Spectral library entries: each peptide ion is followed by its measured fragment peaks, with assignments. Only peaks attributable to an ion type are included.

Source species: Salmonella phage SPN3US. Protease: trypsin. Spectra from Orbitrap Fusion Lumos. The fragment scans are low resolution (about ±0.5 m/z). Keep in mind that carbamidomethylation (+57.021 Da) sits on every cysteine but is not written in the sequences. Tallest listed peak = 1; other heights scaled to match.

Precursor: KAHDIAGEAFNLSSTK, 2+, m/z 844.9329
(110.2, 0.424) imm H
(147.2, 0.485) y_1
(248.2, 0.306) y_2
(319.3, 0.456) b_3-H2O
(335.3, 0.322) y_3
(337.2, 0.490) b_3
(422.3, 0.742) y_4
(435.2, 0.283) b_4-NH3
(452.3, 0.528) b_4
(565.3, 0.474) b_5
(636.5, 0.311) b_6
(649.5, 0.291) y_6
(745.5, 1.000) y_14²⁺
(822.4, 0.450) b_8
(835.8, 0.491) precursor-H2O²⁺
(867.6, 0.312) y_8
(1053.5, 0.444) y_10
(1124.6, 0.695) y_11
(1237.7, 0.626) y_12
Match probability: 0.99

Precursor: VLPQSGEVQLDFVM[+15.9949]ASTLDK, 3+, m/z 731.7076
(120.1, 1.000) imm F
(129.1, 0.358) y_1-H2O
(147.1, 0.308) y_1
(185.2, 0.596) a_2
(213.2, 0.317) b_2
(244.1, 0.231) y_2-H2O
(262.2, 0.295) y_2
(357.2, 0.168) y_3-H2O
(375.2, 0.178) y_3
(476.3, 0.196) y_4
(563.4, 0.378) y_5
(634.3, 0.463) y_6
(711.4, 0.265) b_7
(781.4, 0.663) y_7
(880.5, 0.425) y_8
(1027.5, 0.230) y_9
(1142.5, 0.237) y_10
Match probability: 0.99

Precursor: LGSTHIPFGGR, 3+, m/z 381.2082
(110.2, 0.162) imm H
(120.2, 0.022) imm F
(143.2, 0.029) a_2
(171.2, 0.042) b_2
(175.2, 0.059) y_1
(267.3, 0.138) y_5²⁺
(272.2, 0.033) y_3-NH3
(289.3, 0.098) y_3
(392.4, 0.034) y_7²⁺
(419.3, 0.035) y_4-NH3
(436.3, 0.154) y_4
(437.4, 0.027) y_4 isotope
(468.3, 0.164) a_5
(496.3, 0.148) b_5
(497.3, 0.022) b_5 isotope
(533.3, 1.000) y_5
(534.2, 0.156) y_5 isotope
(646.3, 0.157) y_6
(647.3, 0.031) y_6 isotope
(783.4, 0.040) y_7
Match probability: 0.99